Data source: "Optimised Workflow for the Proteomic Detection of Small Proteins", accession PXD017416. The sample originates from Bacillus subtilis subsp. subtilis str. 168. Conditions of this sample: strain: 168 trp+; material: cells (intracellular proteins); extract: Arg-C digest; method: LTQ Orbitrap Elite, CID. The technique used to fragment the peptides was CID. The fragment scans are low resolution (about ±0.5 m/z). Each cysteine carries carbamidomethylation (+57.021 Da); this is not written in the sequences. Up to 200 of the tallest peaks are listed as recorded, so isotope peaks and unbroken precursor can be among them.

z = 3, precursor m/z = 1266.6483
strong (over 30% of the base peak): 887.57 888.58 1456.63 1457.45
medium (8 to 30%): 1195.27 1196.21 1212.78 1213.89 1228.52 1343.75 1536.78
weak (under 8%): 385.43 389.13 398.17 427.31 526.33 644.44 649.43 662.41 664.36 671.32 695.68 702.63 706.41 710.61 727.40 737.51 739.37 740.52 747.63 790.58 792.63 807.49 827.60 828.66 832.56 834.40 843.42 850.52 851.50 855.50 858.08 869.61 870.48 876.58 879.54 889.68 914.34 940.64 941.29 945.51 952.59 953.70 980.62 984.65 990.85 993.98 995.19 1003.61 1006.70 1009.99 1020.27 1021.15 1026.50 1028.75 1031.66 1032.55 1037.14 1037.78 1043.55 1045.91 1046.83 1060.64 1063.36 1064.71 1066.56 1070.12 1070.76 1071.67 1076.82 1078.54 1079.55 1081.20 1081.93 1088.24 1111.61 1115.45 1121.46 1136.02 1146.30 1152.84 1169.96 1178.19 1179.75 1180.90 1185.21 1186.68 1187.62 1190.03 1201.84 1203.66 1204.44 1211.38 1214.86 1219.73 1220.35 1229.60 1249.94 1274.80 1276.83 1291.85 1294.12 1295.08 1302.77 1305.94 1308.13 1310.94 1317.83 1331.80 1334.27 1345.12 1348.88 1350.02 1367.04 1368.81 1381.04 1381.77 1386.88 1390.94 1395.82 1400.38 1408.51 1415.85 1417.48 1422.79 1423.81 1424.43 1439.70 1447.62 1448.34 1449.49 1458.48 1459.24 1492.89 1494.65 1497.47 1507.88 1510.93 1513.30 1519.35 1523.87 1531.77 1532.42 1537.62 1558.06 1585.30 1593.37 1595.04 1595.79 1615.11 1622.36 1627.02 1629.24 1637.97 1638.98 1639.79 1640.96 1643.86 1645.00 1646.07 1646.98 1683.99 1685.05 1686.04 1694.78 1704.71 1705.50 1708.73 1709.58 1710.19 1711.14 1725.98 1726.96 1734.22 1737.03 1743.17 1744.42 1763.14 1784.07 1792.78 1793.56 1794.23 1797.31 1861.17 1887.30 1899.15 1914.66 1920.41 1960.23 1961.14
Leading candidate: SKPTQANPQGGISNQEAPIHVSNVMPLDPKTGEVTR
Confidence: 0.90
Modified residues: none; Elemental formula: C161H265N49O55S; Precursor error: +1.7 ppm; Explained intensity: 42%; Cleavages seen: 10 of 35; Neutral mass: 3796.923 Da; Termini: one end was not made by the enzyme
Annotation:
y8	887.57
y11	1212.78
y12	1343.75
y19++	1045.91
y20++	1081.20
y27++	1423.81
y30++	1593.37
y34+++	1195.27
b7	727.40
b12	1179.75
b24++	1228.52
b28++	1456.63
y16-NH3	1725.98
y8 M+1	888.58
b12 M+1	1180.90
y16-NH3 M+1	1726.96